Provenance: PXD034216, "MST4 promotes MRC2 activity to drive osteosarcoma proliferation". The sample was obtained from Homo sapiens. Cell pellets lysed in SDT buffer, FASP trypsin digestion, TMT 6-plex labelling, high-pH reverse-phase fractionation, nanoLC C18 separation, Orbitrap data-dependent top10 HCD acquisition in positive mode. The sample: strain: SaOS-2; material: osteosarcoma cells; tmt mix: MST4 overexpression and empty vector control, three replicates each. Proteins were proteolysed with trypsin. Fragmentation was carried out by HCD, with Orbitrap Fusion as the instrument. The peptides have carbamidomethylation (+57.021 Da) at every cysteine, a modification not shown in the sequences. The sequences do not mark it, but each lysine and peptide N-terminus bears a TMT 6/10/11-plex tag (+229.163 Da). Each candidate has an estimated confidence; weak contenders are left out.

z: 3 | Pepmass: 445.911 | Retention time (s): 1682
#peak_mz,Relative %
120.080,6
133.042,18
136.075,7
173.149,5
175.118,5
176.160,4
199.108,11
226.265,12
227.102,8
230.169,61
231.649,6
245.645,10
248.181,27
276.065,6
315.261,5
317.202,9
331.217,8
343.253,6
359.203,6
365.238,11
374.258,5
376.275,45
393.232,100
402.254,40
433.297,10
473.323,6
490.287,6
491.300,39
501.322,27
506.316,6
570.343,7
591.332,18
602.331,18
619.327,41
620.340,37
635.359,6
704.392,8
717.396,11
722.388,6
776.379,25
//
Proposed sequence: YPEPEDK (0.99)
Modified residues: only the fixed ones
Formula: C55[13C]8H96N10[15N]2O19
Share of listed intensity explained: 60%
Cleavages seen: 6 of 6
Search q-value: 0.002
Precursor neutral mass: 1334.711 Da
Marked peaks:
136.075  imm Y
199.108  internal PE-CO
227.102  internal PE
230.169  tag ion
359.203  y4 2+
365.238  a1
376.275  y1
393.232  b1
490.287  b2
491.300  y2
591.332  a3
602.331  y3-H2O
619.327  b3
620.340  y3
717.396  y4